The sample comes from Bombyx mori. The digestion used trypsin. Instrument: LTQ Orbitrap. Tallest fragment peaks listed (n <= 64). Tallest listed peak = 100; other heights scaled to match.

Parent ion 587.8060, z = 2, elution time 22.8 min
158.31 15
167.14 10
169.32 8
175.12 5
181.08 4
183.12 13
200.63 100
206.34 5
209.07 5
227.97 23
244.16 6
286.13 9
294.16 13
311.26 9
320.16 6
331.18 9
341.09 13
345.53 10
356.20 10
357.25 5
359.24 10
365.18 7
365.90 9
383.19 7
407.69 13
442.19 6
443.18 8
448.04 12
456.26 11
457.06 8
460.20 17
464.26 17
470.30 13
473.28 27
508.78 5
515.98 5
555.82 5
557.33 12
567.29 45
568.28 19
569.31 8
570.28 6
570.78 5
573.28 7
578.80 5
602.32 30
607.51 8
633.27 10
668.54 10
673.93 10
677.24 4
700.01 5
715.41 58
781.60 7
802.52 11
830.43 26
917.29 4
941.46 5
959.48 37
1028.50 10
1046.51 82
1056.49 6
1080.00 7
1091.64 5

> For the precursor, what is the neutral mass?
Computed: 1173.597 Da. Method: (m/z − 1.00728) × 2.

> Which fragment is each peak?
175.12	y1
359.24	y3
473.28	y4
602.32	y5
715.41	y6
830.43	y7
959.48	y8
1046.51	y9
460.20	b4
573.28	b5
456.26	y4-NH3
941.46	y8-H2O
1028.50	y9-H2O
442.19	b4-H2O
443.18	b4-NH3
578.80	p-H2O++

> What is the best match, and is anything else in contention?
{"KSEDIENLAR": "secure"}

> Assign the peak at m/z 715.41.
You are looking at y6 at m/z 715.41, which corresponds to the last 6 residues (IENLAR), charge 1+.

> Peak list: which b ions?
b4 and b5.